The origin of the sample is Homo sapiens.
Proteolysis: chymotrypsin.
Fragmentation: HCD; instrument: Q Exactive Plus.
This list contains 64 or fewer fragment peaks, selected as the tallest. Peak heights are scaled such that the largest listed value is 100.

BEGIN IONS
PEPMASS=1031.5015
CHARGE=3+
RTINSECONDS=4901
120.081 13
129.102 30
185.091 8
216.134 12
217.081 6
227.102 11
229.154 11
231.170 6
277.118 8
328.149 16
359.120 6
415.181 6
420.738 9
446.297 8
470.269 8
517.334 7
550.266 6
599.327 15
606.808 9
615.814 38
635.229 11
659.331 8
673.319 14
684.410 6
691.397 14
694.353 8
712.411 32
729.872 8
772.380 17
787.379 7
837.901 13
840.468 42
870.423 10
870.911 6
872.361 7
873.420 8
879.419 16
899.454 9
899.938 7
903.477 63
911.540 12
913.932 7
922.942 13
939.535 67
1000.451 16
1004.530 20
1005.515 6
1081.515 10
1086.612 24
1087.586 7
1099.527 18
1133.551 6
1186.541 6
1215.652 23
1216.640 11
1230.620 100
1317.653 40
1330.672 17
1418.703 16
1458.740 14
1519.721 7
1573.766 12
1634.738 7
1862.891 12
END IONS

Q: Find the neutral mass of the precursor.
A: A neutral mass of 3091.483 Da follows from (m/z − 1.00728) × 3.

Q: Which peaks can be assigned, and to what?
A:
- y2 +VL, 231.170
- y4 +SK, 446.297
- y5 +A, 517.334
- y7 +SS, 691.397
- y9 +PD, 903.477
- y10 +T, 1004.530
- y12 +PE, 1230.620
- y12 2+, 615.814
- y13 +S, 1317.653
- y13 2+, 659.331
- y14 +T, 1418.703
- b5, 599.327
- b6 +I, 712.411
- b7 +Q, 840.468
- b7 2+, 420.738
- b8 +V, 939.535
- b8 2+, 470.269
- b9 +F, 1086.612
- b10 +E, 1215.652
- b11 +D, 1330.672
- b12 2+ +G, 694.353
- b13 +A, 1458.740
- b13 2+, 729.872
- b14 +D, 1573.766
- b14 2+, 787.379
- b15 2+ +T, 837.901
- b17 +TS, 1862.891
- y12-H2O 2+, 606.808
- b2-NH3 2+, 120.081
- b16-H2O 2+, 879.419
- b17-H2O 2+, 922.942
- a6, 684.410
- a8, 911.540
- internal-SP, 185.091
- internal-SK, 216.134
- internal-DT, 217.081
- internal-PE, 227.102
- internal-FE, 277.118
- internal-PET, 328.149
- internal-DGAD, 359.120
- internal-TSPE, 415.181

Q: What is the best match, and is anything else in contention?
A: VRQSQIQVFEDGADTTSPETPDSSASKVL, 99%

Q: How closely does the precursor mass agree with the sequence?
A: We calculate m/z 1031.5055, so the error is -3.8 ppm.

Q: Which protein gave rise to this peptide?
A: Dynactin subunit 1 (DCTN1, Q14203), residues 89 to 117.